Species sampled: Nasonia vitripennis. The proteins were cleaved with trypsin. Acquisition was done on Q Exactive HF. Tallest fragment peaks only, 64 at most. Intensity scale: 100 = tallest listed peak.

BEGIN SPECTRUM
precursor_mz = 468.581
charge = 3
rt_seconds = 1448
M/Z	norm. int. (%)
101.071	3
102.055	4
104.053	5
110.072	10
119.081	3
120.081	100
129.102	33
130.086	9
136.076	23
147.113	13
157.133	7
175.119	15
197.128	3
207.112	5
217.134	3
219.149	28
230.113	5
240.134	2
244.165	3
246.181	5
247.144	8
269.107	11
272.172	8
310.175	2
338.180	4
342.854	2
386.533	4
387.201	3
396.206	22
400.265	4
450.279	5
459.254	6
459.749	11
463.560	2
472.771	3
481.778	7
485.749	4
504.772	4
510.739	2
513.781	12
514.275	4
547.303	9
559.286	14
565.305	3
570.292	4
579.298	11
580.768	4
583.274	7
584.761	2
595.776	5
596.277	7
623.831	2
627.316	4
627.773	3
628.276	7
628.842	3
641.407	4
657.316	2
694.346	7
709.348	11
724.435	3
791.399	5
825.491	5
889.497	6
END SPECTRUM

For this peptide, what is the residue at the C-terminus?
That is arginine (R).

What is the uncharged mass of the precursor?
(m/z − 1.00728) × 3 = 1402.721 Da.

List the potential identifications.
FVMHTM[Oxidation]QIKPR
Certainty: 99%

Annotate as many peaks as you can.
175.12 y1, 272.17 y2, 400.27 y3, 641.41 y5, 889.50 y7, 513.78 y8^2+, 342.85 y8^3+, 579.30 y9^2+, 386.53 y9^3+, 628.84 y10^2+, 247.14 b2, 825.49 y7-CH4SO, 481.78 y8-CH4SO^2+, 504.77 y8-H2O^2+, 547.30 y9-CH4SO^2+, 570.29 y9-H2O^2+, 219.15 a2, 269.11 int MH, 101.07 imm Q, 104.05 imm M, 110.07 imm H, 120.08 imm F